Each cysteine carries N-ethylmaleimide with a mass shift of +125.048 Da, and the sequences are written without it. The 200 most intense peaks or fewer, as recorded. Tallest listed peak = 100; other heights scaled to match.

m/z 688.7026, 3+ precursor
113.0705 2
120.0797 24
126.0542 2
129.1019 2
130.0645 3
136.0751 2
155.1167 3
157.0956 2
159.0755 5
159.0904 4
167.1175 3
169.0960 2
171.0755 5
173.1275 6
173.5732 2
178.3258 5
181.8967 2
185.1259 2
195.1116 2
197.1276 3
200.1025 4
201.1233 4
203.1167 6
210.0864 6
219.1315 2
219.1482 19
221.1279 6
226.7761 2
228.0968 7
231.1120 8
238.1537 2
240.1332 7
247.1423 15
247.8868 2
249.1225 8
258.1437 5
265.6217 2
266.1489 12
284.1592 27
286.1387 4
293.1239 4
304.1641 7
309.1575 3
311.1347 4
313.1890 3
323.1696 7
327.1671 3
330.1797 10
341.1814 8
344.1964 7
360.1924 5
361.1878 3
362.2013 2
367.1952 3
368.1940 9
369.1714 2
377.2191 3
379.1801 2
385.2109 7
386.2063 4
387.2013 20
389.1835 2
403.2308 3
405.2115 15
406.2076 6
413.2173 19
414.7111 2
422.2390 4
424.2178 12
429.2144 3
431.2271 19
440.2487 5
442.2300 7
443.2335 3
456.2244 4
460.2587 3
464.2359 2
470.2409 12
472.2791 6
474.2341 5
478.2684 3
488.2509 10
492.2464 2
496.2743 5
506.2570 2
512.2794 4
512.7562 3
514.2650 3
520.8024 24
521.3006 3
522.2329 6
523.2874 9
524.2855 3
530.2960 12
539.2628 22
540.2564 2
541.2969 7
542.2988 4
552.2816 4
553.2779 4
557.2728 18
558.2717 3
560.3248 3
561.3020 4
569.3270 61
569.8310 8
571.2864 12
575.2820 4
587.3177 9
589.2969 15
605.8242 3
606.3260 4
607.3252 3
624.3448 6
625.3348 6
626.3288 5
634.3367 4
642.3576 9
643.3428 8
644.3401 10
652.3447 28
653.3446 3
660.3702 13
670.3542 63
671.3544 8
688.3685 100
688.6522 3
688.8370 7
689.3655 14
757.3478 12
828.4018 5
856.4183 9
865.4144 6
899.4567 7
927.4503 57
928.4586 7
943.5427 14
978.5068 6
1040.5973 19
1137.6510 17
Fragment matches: 943.5427 is y9 | 472.2791 is y9²⁺ | 1040.5973 is y10 +P | 520.8024 is y10²⁺ | 1137.6510 is y11 +P | 569.3270 is y11²⁺ | 514.2650 is b4 | 757.3478 is b6 +NE | 379.1801 is b6²⁺ | 856.4183 is b7 +V | 927.4503 is b8 +A | 464.2359 is b8²⁺ | 512.7562 is b9²⁺ +P | 129.1019 is y1-H2O | 560.3248 is y11-H2O²⁺ | 368.1940 is b3-NH3 | 249.1225 is b4-NH3²⁺ | 552.2816 is b10-H2O²⁺ | 201.1233 is a2 | 899.4567 is a8 | 266.1489 is internal APP | 385.2109 is internal PTVS | 521.3006 is y10²⁺+i | 569.8310 is y11²⁺+i | 928.4586 is b8+i
Match: LDRENEVAPPPTVSLELGK, 0.90
Mods: none | Calculated mass: 2063.0899 Da | Error: -1.9 ppm | Backbone bonds with an ion: 6 of 18 | Observed mass: 2063.086 Da | Order taken from the database: L1-E4, N5-E6, P11-K19

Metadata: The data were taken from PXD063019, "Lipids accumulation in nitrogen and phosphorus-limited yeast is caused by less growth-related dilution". The study's record names Yarrowia lipolytica and Rhodotorula toruloides. The sample: strain: IFO0880; material: cells; method: label-free data-dependent acquisition, Orbitrap Fusion Lumos. Digestion of the proteins employed trypsin. Fragmentation: HCD.